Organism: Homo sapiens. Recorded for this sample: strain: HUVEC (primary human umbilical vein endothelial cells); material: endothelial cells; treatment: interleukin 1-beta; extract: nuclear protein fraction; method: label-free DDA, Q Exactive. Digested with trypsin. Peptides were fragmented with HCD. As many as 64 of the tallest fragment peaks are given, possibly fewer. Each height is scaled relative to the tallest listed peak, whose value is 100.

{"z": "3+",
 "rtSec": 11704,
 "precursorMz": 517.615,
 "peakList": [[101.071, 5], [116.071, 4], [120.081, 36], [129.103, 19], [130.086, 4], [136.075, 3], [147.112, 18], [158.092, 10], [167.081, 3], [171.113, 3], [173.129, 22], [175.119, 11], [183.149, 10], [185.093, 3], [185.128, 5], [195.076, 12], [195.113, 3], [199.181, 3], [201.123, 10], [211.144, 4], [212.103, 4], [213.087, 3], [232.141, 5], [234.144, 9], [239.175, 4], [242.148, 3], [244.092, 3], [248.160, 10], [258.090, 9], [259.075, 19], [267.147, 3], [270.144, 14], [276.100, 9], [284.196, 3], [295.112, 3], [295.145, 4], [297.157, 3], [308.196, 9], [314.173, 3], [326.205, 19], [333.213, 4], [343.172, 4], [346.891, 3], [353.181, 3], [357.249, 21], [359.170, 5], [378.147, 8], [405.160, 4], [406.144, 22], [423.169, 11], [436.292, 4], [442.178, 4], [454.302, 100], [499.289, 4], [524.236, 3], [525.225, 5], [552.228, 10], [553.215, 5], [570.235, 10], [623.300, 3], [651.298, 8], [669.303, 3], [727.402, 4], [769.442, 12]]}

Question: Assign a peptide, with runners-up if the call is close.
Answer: QM(ox)FFVISLDPPIK
Probability correct: 0.99

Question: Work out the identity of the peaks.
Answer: 454.302 -> y4 | 120.081 -> F immonium | 173.129 -> internal-IS-CO | 406.144 -> b3-NH3 | 357.249 -> y3 | 129.103 -> y1-H2O | 259.075 -> b2-NH3 | 147.112 -> y1 | 769.442 -> y7 | 423.169 -> b3 | 183.149 -> internal-PI-CO | 570.235 -> b4 | 201.123 -> internal-IS | 552.228 -> b4-H2O | 308.196 -> internal-PPI | 276.100 -> b2 | 258.090 -> b2-H2O | 651.298 -> b5-H2O | 101.071 -> a1 | 553.215 -> b4-NH3 | 359.170 -> b3-CH4SO | 442.178 -> internal-M(ox)FF | 211.144 -> internal-PI | 436.292 -> y4-H2O | 130.086 -> y1-NH3 | 212.103 -> b2-CH4SO | 295.145 -> internal-FF | 405.160 -> b3-H2O | 195.113 -> internal-PP | 669.303 -> b5 | 213.087 -> internal-DP | 185.093 -> internal-DP-CO | 295.112 -> internal-M(ox)F | 267.147 -> internal-FF-CO

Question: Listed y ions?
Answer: y1, y3, y4 and y7.

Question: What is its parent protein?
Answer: FACT complex subunit SSRP1 (SSRP1, Q08945), residues 252 to 264.

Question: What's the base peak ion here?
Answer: Identity of m/z 454.302: y4 - the last 4 residues (PPIK), charge 1+.